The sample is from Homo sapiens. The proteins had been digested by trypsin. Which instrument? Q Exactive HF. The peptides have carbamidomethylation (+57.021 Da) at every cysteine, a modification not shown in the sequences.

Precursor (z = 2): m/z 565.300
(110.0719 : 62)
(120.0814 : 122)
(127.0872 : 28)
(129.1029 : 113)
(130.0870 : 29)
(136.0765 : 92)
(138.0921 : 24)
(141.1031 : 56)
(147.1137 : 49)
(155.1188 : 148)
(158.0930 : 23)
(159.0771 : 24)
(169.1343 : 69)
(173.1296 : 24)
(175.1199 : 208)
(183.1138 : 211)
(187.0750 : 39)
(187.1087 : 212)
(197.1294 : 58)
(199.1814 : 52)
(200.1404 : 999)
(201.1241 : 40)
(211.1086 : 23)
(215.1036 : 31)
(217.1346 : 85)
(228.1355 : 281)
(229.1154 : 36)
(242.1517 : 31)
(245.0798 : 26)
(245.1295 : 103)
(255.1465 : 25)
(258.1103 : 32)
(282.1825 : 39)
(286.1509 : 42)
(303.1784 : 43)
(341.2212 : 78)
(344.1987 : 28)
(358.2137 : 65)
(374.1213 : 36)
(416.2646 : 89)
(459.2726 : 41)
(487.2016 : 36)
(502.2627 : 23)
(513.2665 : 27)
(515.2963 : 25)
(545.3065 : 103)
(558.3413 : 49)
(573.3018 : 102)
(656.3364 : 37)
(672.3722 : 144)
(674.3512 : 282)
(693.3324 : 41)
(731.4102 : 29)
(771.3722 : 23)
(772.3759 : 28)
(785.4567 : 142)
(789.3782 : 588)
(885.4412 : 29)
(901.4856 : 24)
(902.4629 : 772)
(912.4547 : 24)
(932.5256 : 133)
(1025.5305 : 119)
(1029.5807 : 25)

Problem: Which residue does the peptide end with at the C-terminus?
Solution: Arginine, i.e. R.

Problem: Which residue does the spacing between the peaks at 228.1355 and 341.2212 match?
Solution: gap=113.0857; residue=leucine or isoleucine (L/I); residue mass=113.0841

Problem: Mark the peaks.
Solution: y1-NH3 (158.0930); y1 (175.1199); a2 (200.1404); b2-NH3 (211.1086); b2 (228.1355); int(LQ) (242.1517); int(DE) (245.0798); y2-NH3 (286.1509); y2 (303.1784); b3 (341.2212); int(DEE) (374.1213); y3 (416.2646); y4 (545.3065); y5-H2O (656.3364); y5 (674.3512); y6-H2O (771.3722); y6 (789.3782); y7-NH3 (885.4412); y7 (902.4629)

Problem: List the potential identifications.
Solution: NLLDEELQR
Est. probability: 0.99
Could also be: n/a